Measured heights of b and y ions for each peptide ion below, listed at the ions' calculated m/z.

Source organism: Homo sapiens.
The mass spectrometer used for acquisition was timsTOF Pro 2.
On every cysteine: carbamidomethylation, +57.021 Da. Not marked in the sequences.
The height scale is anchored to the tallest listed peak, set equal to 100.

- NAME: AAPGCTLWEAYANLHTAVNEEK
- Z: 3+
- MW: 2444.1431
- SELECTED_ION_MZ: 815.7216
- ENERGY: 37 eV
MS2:
276.155;43.3 [y2]
405.198;25.8 [y3]
464.230;22.7 [y8 2+]
519.241;74.2 [y4]
520.772;22.7 [y9 2+]
558.234;44.3 [b6]
577.794;53.6 [y10 2+]
613.312;50.5 [y11 2+]
618.309;20.6 [y5]
671.318;21.7 [b7]
689.346;58.7 [y6]
694.844;90.7 [y12 2+]
730.362;25.8 [y13 2+]
790.394;71.1 [y7]
794.884;62.9 [y14 2+]
887.923;69.1 [y15 2+]
927.453;42.3 [y8]
944.465;100.0 [y16 2+]
986.440;77.3 [b9]
994.989;52.6 [y17 2+]
1040.537;25.8 [y9]
1075.005;32.0 [y18 2+]
1103.515;60.8 [y19 2+]
1152.042;44.3 [y20 2+]
1154.580;10.3 [y10]
1225.617;27.8 [y11]
1459.718;50.5 [y13]
1518.705;11.3 [b14]
END

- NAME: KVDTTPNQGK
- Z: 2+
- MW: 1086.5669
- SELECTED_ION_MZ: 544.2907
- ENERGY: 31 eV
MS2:
204.134;41.2 [y2]
228.171;41.8 [b2]
332.193;54.2 [y3]
343.198;39.9 [b3]
444.245;14.4 [b4]
446.236;26.8 [y4]
543.289;100.0 [y5]
545.293;43.1 [b5]
644.336;41.8 [y6]
745.384;68.6 [y7]
756.389;15.7 [b7]
860.411;62.7 [y8]
941.469;15.0 [b9]
959.479;39.9 [y9]
END

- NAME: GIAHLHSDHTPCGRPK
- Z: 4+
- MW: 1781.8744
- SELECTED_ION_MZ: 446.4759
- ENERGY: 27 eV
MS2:
357.689;79.5 [y6 2+]
408.213;20.5 [y7 2+]
457.288;47.0 [y4]
484.738;100.0 [b9 2+]
577.772;35.0 [y10 2+]
617.319;40.2 [y5]
692.315;51.3 [b13 2+]
714.372;21.4 [y6]
716.384;22.2 [b7]
952.478;36.7 [y8]
1154.537;23.1 [y10]
END

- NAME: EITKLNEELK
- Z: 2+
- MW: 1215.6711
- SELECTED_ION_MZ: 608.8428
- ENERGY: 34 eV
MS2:
260.197;66.2 [y2]
344.182;100.0 [b3]
518.282;35.1 [y4]
585.361;56.7 [b5]
632.325;97.3 [y5]
699.404;45.9 [b6]
745.409;63.5 [y6]
828.446;14.9 [b7]
873.504;90.5 [y7]
974.552;70.3 [y8]
END

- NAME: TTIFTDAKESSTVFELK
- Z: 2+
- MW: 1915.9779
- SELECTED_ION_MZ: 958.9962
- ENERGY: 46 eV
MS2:
316.187;60.0 [b3]
389.239;56.9 [y3]
463.255;75.4 [b4]
536.308;87.7 [y4]
750.367;15.4 [b7]
910.488;24.6 [y8]
1094.536;95.4 [b10]
1167.626;60.0 [y10]
1238.663;40.0 [y11]
1353.690;60.0 [y12]
1454.737;35.4 [y13]
1601.806;100.0 [y14]
END

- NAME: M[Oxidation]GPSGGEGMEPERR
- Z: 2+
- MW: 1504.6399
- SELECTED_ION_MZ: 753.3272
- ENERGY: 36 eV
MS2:
302.117;59.1 [b3]
331.220;100.0 [y2]
557.315;33.3 [y4]
949.339;71.2 [b10]
1175.434;16.7 [b12]
END

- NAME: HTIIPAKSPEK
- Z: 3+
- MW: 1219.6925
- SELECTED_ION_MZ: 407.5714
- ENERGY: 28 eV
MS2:
239.114;14.6 [b2]
352.198;45.6 [b3]
373.208;39.2 [y3]
460.240;53.8 [y4]
465.282;100.0 [b4]
537.801;34.2 [b10 2+]
562.335;14.6 [b5]
588.335;20.3 [y5]
659.372;47.5 [y6]
756.425;45.6 [y7]
END

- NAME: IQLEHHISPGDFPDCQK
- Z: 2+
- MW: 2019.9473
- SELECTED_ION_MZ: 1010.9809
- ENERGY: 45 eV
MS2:
435.202;61.1 [y3]
484.277;33.1 [b4]
621.336;8.3 [b5]
647.282;42.1 [y5]
758.394;17.4 [b6]
794.350;22.3 [y6]
871.478;20.7 [b7]
958.510;29.8 [b8]
966.399;9.1 [y8]
1063.451;100.0 [y9]
1150.483;34.7 [y10]
1227.612;37.2 [b11]
1263.567;8.3 [y11]
1374.680;34.7 [b12]
1400.626;19.8 [y12]
END

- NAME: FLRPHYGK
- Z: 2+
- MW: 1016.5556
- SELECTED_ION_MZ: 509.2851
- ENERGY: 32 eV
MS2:
367.198;14.7 [y3]
417.261;68.0 [b3]
504.257;38.7 [y4]
514.314;100.0 [b4]
601.309;28.0 [y5]
651.373;61.3 [b5]
757.410;61.3 [y6]
814.436;53.3 [b6]
870.494;56.0 [y7]
871.457;13.3 [b7]
END

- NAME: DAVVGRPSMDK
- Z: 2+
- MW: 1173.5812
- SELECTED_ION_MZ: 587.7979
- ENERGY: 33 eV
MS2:
262.140;27.6 [y2]
286.140;90.3 [b3]
385.208;5.9 [b4]
393.180;13.5 [y3]
480.212;8.1 [y4]
577.265;63.2 [y5]
598.331;25.4 [b6]
733.366;18.9 [y6]
782.416;7.6 [b8]
790.388;100.0 [y7]
889.456;92.4 [y8]
913.456;5.9 [b9]
988.524;27.6 [y9]
1028.483;30.3 [b10]
END

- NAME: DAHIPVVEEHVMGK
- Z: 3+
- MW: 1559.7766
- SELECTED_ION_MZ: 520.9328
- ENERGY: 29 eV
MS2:
286.155;100.0 [y5 2+]
317.171;60.2 [b6 2+]
324.130;71.6 [b3]
335.175;80.7 [y3]
434.243;76.1 [y4]
437.214;70.5 [b4]
464.731;61.4 [y8 2+]
534.267;23.9 [b5]
562.792;69.3 [y10 2+]
564.278;23.9 [b10 2+]
571.302;47.7 [y5]
633.336;31.8 [b6]
700.345;11.4 [y6]
829.387;13.6 [y7]
928.456;67.0 [y8]
END

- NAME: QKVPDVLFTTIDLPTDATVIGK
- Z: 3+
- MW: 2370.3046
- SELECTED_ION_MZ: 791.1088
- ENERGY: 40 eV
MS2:
356.229;50.0 [b3]
453.282;100.0 [b4]
780.461;27.4 [b7]
804.446;52.4 [y8]
1113.107;11.9 [b21 2+]
1129.610;27.4 [y11]
1129.625;13.1 [b10]
1242.694;89.3 [y12]
1242.709;11.9 [b11]
END

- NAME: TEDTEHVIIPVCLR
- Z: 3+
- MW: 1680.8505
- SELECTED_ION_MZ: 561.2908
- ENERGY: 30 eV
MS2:
379.223;54.0 [y6 2+]
448.234;27.4 [y3]
547.302;71.7 [y4]
553.829;20.3 [y9 2+]
644.355;100.0 [y5]
668.874;34.5 [y11 2+]
713.274;25.7 [b6]
757.439;24.8 [y6]
812.342;21.2 [b7]
870.523;45.1 [y7]
969.591;9.7 [y8]
END

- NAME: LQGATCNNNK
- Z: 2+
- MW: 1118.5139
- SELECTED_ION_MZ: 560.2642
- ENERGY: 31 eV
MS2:
299.171;16.4 [b3]
375.199;83.6 [y3]
489.242;16.4 [y4]
649.272;100.0 [y5]
750.320;55.8 [y6]
878.378;90.2 [y8]
973.416;34.4 [b9]
1006.437;39.4 [y9]
END